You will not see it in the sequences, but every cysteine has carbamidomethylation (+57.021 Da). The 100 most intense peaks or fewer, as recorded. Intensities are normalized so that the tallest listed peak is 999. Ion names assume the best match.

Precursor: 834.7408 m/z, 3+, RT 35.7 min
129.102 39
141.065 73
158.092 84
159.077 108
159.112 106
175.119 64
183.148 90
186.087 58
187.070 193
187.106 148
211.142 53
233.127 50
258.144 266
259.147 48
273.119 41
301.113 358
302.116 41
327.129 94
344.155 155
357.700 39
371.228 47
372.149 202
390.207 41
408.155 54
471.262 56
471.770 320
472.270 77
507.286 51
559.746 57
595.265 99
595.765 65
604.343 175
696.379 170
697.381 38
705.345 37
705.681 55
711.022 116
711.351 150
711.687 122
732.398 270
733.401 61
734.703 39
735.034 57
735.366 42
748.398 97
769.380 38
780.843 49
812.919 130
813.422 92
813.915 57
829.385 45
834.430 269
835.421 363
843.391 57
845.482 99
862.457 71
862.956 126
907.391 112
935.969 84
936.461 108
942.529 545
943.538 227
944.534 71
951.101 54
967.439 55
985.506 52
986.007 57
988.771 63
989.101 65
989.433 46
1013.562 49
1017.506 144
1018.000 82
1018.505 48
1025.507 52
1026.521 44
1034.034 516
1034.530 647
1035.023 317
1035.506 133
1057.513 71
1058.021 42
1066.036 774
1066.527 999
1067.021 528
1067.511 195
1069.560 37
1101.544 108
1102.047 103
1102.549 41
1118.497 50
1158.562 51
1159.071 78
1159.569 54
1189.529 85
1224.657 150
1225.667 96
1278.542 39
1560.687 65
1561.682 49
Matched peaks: y1 +R (175.119), y3 +TN (390.207), y5 +TL (604.343), y6 +Q (732.398), y7 +I (845.482), y8 +P (942.529), y8^2 (471.770), y9 +A (1013.562), y9^2 (507.286), y11 +PN (1224.657), y13^2 +RD (748.398), y14^2 +E (812.919), y15^2 +V (862.457), y16^2 +M(ox) (935.969), y17^2 +Y (1017.506), y18^2 +P (1066.036), y19^2 +A (1101.544), y19^3 (734.703), y20^2 +N (1158.562), b2 +GE (187.070), b3 +N (301.113), b4 +A (372.149), b11 (1278.542), b14 +PNA (1560.687), b14^2 (780.843), y1-NH3 (158.092), y6-H2O^2 (357.700), y17-CH4SO^2 (985.506), y18-CH4SO^2 (1034.034), y18-NH3^2 (1057.513), a2 (159.077), a3 (273.119), a4 (344.155), internal PI-CO (183.148), internal NA (186.087), internal PI (211.142), internal DPN (327.129), internal PYM(ox) (408.155), b3 iso1 (302.116), y8^2 iso1 (472.270), y6 iso1 (733.401), y19^3 iso1 (735.034), y19^3 iso2 (735.366), y14^2 iso1 (813.422), y15^2 iso1 (862.956), y8 iso1 (943.538), y8 iso2 (944.534), y17-CH4SO^2 iso1 (986.007), y17^2 iso1 (1018.000), y17^2 iso2 (1018.505), y18-CH4SO^2 iso1 (1034.530), y18-CH4SO^2 iso2 (1035.023), y18-NH3^2 iso1 (1058.021), y19^2 iso1 (1102.047), y19^2 iso2 (1102.549), y20^2 iso1 (1159.071), y20^2 iso2 (1159.569), y11 iso1 (1225.667), b14 iso1 (1561.682)
Candidate sequences:
- GENAPYM(ox)VERDPNAPIQTLTNR (confidence 0.99)
Modified residues: oxidation on M7; Chemical formula: C105H168N32O37S; Theoretical neutral mass: 2501.1969 Da; Precursor error: +1.5 ppm; Share of listed intensity explained: 61%; Cleavages seen: 16 of 21; Order taken from the database: G1-E2, R10-D11, P12-N13, T18-L19, T20-N21

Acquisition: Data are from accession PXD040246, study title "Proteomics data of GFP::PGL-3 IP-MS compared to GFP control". The specimen is from Caenorhabditis elegans. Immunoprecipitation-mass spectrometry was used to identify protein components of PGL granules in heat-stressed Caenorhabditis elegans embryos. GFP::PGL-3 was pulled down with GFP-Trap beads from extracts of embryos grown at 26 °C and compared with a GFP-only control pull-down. Conditions of this sample: material: embryos; treatment: heat stress (26 °C); extract: GFP-Trap immunoprecipitation. Peptides were produced with trypsin as the protease. The measurements used Orbitrap Exploris 480 as the mass spectrometer and HCD for fragmentation.